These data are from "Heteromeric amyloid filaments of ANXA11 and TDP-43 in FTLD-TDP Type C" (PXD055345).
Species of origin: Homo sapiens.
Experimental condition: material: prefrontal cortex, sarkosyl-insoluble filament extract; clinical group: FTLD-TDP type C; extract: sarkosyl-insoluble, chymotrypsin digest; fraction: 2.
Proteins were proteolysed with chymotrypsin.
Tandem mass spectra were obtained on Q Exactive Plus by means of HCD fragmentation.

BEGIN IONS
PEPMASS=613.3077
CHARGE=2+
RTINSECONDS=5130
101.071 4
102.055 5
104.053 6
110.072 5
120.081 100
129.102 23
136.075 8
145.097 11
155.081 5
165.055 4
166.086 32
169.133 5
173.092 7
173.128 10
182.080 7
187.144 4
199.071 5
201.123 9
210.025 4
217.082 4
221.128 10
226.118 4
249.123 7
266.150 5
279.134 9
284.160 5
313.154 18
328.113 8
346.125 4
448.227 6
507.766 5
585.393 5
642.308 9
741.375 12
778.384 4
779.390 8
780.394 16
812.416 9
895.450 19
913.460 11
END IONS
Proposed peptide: SPKAEEVATFF
Reliability: 99%
Modified residues: none; Elemental formula: C57H84N12O18; Theoretical neutral mass: 1224.6027 Da; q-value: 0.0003; Protein's organism: Homo sapiens
Identified fragments:
* 166.086 = y1 +F
* 313.154 = y2 +F
* 642.308 = b6
* 741.375 = b7 +V
* 812.416 = b8 +A
* 913.460 = b9 +T
* 895.450 = b9-H2O
* 448.227 = b9-H2O++
* 145.097 = int AT-CO
* 155.081 = int AT-H2O
* 173.092 = int AT
* 221.128 = int TF-CO
* 249.123 = int TF
* 102.055 = imm(E)
* 120.081 = imm(F)